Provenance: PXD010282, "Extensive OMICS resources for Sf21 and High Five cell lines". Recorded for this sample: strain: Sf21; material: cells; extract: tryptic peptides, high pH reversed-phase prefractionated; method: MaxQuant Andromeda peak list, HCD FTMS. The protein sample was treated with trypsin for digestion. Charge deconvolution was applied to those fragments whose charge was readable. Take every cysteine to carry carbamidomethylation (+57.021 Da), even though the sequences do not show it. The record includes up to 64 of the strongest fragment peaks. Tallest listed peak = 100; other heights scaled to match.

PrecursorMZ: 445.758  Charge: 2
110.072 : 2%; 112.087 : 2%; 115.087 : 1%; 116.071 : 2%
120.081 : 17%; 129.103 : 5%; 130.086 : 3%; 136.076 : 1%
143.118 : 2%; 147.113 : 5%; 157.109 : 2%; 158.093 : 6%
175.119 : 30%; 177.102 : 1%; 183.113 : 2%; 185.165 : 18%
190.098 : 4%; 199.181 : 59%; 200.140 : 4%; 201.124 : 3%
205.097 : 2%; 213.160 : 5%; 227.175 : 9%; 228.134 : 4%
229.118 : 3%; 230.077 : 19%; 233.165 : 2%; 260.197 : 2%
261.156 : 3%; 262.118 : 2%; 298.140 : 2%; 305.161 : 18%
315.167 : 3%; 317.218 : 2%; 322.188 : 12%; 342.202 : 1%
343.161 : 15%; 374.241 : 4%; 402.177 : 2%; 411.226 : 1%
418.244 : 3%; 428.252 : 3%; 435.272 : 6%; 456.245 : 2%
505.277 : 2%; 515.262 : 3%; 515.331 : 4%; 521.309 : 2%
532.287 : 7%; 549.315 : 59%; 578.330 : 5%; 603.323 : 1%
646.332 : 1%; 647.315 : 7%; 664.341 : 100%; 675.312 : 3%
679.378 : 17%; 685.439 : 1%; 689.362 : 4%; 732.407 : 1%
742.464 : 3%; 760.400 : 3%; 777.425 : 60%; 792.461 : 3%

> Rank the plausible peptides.
ILDNIFR
Est. probability: 99%

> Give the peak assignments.
  112.087 immonium R-NH3
  120.081 immonium F
  157.109 y1-H2O
  158.093 y1-NH3
  175.119 y1
  199.181 a2
  200.140 int(NI-CO)
  201.124 int(LD-CO)
  227.175 b2
  228.134 int(NI)
  229.118 int(LD)
  230.077 int(DN)
  305.161 y2-NH3
  322.188 y2
  342.202 b3
  343.161 int(LDN)
  418.244 y3-NH3
  428.252 a4
  435.272 y3
  456.245 b4
  532.287 y4-NH3
  549.315 y4
  646.332 y5-H2O
  647.315 y5-NH3
  664.341 y5
  760.400 y6-NH3
  777.425 y6

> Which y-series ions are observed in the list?
y1, y2, y3, y4, y5 and y6.

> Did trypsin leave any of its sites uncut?
None.

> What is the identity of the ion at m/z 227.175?
The ion at m/z 227.175 is b2, corresponding to the first 2 residues (IL), charge 1+.

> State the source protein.
Farnesyl pyrophosphate synthase (LOC118266239, A0A2H1WV31, Spodoptera frugiperda), residues 419 to 425 (shared; other genes: 1).